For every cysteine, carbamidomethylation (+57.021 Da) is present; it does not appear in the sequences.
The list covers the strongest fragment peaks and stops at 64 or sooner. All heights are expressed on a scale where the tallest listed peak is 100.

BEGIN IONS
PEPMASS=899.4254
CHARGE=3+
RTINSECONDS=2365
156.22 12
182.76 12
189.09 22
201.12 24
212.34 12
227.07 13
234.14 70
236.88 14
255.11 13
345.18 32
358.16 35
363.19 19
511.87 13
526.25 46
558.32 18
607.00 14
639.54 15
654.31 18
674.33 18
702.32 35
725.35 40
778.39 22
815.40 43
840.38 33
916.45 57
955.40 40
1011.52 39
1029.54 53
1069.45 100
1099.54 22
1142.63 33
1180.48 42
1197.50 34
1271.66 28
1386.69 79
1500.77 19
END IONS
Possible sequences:
* TSVNYHLTLLEDLQNDDAQYESK: 0.99
PTMs: none; Precursor mass error: -2.6 ppm; Matched intensity: 80%; Bond coverage: 17 of 22; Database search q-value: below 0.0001; Taxon: Flavobacterium johnsoniae; Observed mass: 2695.254 Da; Residues the ladder does not order: T1-S2, V3-H6, S22-K23
Interpreted peaks: y_2 +SK = 234.14 | y_3 +E = 363.19 | y_4 +Y = 526.25 | y_5 +Q = 654.31 | y_6 +A = 725.35 | y_7 +D = 840.38 | y_8 +D = 955.40 | y_9 +N = 1069.45 | y_10 +Q = 1197.50 | b_2 +TS = 189.09 | b_6 = 702.32 | b_7 +L = 815.40 | b_8 +T = 916.45 | b_9 +L = 1029.54 | b_10 +L = 1142.63 | b_11 +E = 1271.66 | b_12 +D = 1386.69 | y_3-H2O = 345.18 | y_10-NH3 = 1180.48 | b_9-H2O = 1011.52 | a_6 = 674.33 | int. LED = 358.16

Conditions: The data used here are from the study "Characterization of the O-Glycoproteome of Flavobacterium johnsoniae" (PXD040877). The biological material was derived from Flavobacterium johnsoniae UW101. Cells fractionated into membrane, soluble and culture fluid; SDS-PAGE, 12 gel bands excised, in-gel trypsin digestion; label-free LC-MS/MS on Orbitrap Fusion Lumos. Sample conditions: strain: UW101; extract: SDS-PAGE gel bands, trypsin digest. The proteins had been digested by trypsin. Source instrument: Orbitrap Fusion Lumos.